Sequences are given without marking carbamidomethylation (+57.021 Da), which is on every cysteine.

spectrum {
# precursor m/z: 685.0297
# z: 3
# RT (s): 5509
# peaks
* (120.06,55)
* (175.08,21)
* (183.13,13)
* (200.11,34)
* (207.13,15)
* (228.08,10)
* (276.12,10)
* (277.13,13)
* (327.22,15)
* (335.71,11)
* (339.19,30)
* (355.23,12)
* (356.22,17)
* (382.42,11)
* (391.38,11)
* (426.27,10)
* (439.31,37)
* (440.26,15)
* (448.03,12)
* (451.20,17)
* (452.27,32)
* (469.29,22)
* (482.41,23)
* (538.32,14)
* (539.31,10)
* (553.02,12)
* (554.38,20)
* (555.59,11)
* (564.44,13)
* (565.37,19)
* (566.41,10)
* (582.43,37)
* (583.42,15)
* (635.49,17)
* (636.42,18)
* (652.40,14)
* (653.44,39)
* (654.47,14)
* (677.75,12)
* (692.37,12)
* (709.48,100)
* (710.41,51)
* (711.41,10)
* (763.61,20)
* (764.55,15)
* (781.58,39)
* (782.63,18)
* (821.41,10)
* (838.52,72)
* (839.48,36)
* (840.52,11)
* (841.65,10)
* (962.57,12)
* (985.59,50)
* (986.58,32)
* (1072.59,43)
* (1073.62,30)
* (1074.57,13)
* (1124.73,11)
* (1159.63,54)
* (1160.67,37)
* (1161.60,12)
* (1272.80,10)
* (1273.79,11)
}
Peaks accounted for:
175.08: y1 +R
276.12: y2 +T
439.31: y3 +Y
538.32: y4 +V
652.40: y5 +N
709.48: y6 +G
355.23: y6++
838.52: y7 +E
985.59: y8 +F
1072.59: y9 +S
1159.63: y10 +S
1272.80: y11 +L
228.08: b2 +QV
356.22: b3 +Q
469.29: b4 +L
582.43: b5 +L
653.44: b6 +A
781.58: b7 +Q
448.03: b8++ +L
821.41: y7-NH3
564.44: b5-H2O
565.37: b5-NH3
636.42: b6-NH3
763.61: b7-H2O
482.41: b9-H2O++
200.11: a2
635.49: b6-H2O or y5-NH3
120.06: F immonium
440.26: y3 isotope
583.42: b5 isotope
654.47: b6 isotope
710.41: y6 isotope
782.63: b7 isotope
839.48: y7 isotope
986.58: y8 isotope
1073.62: y9 isotope
1160.67: y10 isotope
Best hit: QVQLLAQLSSFEGNVYTR - high
Modified residues: none | Precursor error: +1.6 ppm | Share of listed intensity explained: 74% | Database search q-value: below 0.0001 | Taxon: Toxoplasma gondii

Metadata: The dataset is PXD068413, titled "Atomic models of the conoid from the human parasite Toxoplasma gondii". The analysed material came from Toxoplasma gondii. Cleaved with trypsin. The peptides were measured on Orbitrap Eclipse. MS2 resolution: low (0.5 m/z tolerance).